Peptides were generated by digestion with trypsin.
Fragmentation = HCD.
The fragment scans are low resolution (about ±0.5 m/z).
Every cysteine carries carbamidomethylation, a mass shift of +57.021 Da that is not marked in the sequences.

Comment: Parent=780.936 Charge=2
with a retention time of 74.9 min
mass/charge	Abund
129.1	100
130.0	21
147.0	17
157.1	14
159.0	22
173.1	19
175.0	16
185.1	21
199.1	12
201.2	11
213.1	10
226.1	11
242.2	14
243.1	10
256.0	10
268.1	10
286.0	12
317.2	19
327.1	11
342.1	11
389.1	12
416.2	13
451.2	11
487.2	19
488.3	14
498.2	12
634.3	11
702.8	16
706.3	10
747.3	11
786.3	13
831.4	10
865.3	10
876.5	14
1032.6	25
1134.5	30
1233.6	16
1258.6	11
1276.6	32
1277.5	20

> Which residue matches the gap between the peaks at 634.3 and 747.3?
Difference 113.0, in line with leucine or isoleucine (L/I) (residue mass 113.1).

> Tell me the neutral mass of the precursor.
Neutral mass: 1559.857 Da; formula: (m/z − 1.00728) × 2.

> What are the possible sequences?
  [Carbamyl]-LKDEGVELFAVGIK	high, 90%

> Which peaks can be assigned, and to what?
a1 129.1; y12 1276.6; y10 1032.6; y12 13C 1277.5; y3 317.2; y5 487.2; y1 147.0; y13^2 702.8; y8 876.5; y2-H2O 242.2; b1 157.1; a7 786.3; y4 416.2; y6 634.3; y7 747.3; y12-H2O 1258.6; b2-NH3 268.1

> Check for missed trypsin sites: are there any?
Yes, 1: after K2.

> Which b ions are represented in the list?
b1.

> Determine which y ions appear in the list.
y1, y3, y4, y5, y6, y7, y8, y10, y12 and y13.